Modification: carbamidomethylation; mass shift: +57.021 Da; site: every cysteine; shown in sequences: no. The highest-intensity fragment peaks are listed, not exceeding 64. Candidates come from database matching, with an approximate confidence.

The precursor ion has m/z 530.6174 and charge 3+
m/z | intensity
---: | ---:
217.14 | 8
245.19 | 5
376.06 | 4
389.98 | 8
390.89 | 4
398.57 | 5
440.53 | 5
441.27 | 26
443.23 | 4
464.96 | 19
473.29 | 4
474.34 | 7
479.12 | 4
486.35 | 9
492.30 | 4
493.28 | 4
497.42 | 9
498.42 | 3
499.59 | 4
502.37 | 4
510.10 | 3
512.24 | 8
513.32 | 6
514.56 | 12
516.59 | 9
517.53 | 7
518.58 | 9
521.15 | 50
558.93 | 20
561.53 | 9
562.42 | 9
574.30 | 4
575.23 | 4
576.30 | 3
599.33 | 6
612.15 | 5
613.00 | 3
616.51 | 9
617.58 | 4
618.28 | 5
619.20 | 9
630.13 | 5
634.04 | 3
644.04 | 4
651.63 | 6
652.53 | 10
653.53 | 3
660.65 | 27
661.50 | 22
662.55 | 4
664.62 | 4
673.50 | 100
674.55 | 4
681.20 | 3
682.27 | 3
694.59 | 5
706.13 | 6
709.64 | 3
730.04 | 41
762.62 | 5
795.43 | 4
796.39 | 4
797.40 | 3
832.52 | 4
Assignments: [(486.35, "y4"), (599.33, "y5"), (558.93, "y9^2"), (616.51, "y10^2"), (673.50, "y11^2"), (730.04, "y12^2"), (245.19, "b2"), (474.34, "b4"), (217.14, "a2")]
Peptide call: MLNDIKEFIQNPK
Estimated confidence: 99%
Close rivals: none
Molecular formula: C71H116N18O21S
Calculated mass: 1588.8283 Da
Precursor neutral mass: 1588.830 Da
Stretches of unproven order: I5-F8, Q10-K13

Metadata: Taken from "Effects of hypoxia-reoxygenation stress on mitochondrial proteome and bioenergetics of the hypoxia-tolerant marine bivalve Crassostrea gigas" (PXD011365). The sample material stems from Magallana gigas. Sample details: material: gill mitochondria; extract: phosphoprotein-enriched mitochondrial proteins. Enzyme used for proteolysis: trypsin. Expect fragment mass errors of up to 0.5 m/z.